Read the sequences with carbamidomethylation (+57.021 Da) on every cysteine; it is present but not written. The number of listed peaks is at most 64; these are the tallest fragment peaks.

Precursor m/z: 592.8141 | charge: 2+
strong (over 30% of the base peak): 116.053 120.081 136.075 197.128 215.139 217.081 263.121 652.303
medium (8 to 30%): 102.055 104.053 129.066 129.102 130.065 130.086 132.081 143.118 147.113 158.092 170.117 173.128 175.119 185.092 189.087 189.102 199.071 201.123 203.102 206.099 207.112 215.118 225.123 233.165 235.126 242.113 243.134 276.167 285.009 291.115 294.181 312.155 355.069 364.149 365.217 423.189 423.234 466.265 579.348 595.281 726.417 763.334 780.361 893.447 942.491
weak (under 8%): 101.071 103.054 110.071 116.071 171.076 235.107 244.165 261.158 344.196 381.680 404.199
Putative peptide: EISEFLTAFK
Reliability: high, 99%
Molecular formula: C56H85N11O17 | Mass error: +1.0 ppm | Protein: type I protein arginine methyltransferase (Bm10394, A0A0K0IN34) | Species: Brugia malayi | Precursor neutral mass: 1183.614 Da
Fragment matches:
102.055 → a1
120.081 → immonium F
129.102 → y1-H2O
130.086 → y1-NH3
147.113 → y1
215.139 → a2
225.123 → b2-H2O
243.134 → b2
294.181 → y2
312.155 → b3-H2O
364.149 → internal SEF
365.217 → y3
466.265 → y4
579.348 → y5
726.417 → y6
942.491 → y8

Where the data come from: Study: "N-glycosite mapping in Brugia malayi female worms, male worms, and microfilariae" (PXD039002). Source organism: Brugia malayi. Experimental condition: material: microfilariae; time: microfilariae; treatment: PNGase F deglycosylation in 18O water; extract: total tryptic peptides (no enrichment). enzyme=trypsin. The fragmentation method was HCD, and the measurements were made on Q Exactive.